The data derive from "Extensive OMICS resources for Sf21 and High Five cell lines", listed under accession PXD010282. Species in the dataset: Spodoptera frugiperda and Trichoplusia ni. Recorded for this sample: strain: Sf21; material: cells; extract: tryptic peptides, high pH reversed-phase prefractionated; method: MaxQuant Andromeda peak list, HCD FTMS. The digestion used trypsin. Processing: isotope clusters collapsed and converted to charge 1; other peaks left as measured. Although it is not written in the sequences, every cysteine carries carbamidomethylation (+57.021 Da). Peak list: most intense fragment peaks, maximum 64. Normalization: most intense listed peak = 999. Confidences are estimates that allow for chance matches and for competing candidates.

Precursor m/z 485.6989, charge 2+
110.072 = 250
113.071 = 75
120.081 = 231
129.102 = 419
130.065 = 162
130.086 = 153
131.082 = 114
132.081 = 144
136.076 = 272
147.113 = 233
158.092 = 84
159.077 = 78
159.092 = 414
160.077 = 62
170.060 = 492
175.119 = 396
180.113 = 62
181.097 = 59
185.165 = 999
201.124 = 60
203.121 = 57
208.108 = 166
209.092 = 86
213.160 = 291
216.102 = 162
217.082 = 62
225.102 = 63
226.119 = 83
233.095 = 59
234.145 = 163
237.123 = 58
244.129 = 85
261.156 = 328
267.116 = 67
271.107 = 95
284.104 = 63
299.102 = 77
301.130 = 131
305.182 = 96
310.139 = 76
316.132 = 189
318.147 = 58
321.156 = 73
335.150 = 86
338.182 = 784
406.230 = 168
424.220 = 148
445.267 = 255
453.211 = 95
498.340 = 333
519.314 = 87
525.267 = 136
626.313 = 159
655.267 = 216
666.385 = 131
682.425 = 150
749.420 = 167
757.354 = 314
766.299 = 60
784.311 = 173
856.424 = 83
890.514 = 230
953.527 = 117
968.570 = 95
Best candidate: WESDDYR, 0.99
PTMs: none
Calculated mass: 969.3828 Da
Explained intensity: 24%
Precursor neutral mass: 969.383 Da
What each peak is:
imm(Y): 136.076
y1-NH3: 158.092
imm(W): 159.092
y1: 175.119
b2: 316.132
y2-NH3: 321.156
y2: 338.182
y3: 453.211
y5: 655.267
y6-H2O: 766.299
y6: 784.311